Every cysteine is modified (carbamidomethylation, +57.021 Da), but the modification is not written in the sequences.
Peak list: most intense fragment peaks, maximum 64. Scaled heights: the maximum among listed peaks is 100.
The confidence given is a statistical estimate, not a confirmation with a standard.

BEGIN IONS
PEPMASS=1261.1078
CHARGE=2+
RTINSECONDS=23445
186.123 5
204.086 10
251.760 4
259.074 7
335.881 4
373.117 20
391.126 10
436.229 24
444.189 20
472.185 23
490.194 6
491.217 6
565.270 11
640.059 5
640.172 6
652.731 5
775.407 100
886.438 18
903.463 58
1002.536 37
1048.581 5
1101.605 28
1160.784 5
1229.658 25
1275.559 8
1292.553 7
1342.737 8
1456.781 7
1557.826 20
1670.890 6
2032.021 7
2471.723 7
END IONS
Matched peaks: 436.23: y3 +NFR | 565.27: y4 +E | 775.41: y6 +PI | 903.46: y7 +Q | 1002.54: y8 +V | 1101.61: y9 +V | 1229.66: y10 +Q | 1342.74: y11 +L | 1456.78: y12 +N | 1557.83: y13 +T | 1670.89: y14 +I | 2032.02: y17 +MDD | 391.13: b3 +EM[+15.9949]N | 490.19: b4 +V | 1292.55: b11 | 886.44: y7-NH3 | 259.07: b2-H2O | 373.12: b3-H2O | 472.19: b4-H2O
Peptide matches: {"EM[+15.9949]NVMDDITNLQVVQPIENFR": 0.99}
Modifications: oxidation on M2; Molecular formula: C107H173N29O37S2; Theoretical neutral mass: 2520.1989 Da; Share of listed intensity explained: 82%; Backbone bonds with an ion: 13 of 20; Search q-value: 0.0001

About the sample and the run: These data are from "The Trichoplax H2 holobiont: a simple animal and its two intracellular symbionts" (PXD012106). Sample source (organism): Trichoplax sp. H2. Recorded for this sample: material: whole animals. Digestion: trypsin. Acquisition: HCD on Q Exactive.